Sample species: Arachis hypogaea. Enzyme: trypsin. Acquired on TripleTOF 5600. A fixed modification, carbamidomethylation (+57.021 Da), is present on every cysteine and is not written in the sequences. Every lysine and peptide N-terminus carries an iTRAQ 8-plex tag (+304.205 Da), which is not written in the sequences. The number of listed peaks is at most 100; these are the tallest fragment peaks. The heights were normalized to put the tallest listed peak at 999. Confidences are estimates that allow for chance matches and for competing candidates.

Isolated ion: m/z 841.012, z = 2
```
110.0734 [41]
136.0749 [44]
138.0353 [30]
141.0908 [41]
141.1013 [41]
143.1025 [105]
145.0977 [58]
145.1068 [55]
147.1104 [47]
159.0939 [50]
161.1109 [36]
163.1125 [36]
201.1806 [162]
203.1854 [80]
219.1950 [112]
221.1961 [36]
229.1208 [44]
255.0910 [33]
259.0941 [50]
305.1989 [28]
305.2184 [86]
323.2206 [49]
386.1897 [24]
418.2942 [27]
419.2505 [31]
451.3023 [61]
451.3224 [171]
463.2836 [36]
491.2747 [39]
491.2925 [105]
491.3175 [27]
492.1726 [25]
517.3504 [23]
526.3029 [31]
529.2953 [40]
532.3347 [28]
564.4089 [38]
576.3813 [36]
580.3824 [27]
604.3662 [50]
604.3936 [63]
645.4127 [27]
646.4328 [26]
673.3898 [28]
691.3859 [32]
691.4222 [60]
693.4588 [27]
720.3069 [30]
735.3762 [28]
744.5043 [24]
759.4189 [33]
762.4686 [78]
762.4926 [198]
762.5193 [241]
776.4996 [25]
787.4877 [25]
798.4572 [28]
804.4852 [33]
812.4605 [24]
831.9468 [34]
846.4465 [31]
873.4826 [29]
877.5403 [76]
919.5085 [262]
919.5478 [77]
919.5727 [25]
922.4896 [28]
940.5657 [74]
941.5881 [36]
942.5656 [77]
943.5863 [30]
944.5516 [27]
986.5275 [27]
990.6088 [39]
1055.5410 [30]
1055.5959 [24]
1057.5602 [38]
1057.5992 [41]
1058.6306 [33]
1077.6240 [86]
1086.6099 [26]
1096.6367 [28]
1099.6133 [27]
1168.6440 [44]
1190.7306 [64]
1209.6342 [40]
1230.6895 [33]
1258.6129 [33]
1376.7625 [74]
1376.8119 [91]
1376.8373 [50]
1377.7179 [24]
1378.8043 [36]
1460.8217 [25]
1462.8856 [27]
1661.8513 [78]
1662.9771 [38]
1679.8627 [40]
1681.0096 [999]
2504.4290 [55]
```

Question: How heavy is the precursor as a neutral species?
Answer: Using (m/z − 1.00728) × 2, the mass is 1680.009 Da.

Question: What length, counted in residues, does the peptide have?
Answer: A total of 9 residues.

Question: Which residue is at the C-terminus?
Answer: Lysine, K.

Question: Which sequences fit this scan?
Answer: WLSLDPTLK
Chance of being right: 99%

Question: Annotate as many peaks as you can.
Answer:
159.0939  Imm-W
451.3224  y1
491.2925  b1
564.4089  y2
576.3813  a2
604.3662  b2
673.3898  b3-H2O
744.5043  y4-H2O
762.4926  y4
804.4852  b4
877.5403  y5
919.5085  b5
990.6088  y6
1099.6133  b7-H2O
1190.7306  y8
1230.6895  b8
1681.0096  precursor

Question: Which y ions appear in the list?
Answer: y1, y2, y4, y5, y6 and y8.

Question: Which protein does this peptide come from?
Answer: Importin N-terminal domain-containing protein (Ahy_B03g064605, A0A444ZZX6), residues 164 to 172; the same sequence is also encoded elsewhere (other genes: 1).

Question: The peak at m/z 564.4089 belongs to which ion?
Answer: Ion y2 is the peak at m/z 564.4089: the last 2 residues (LK), charge 1+.

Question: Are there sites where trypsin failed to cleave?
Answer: No site was missed.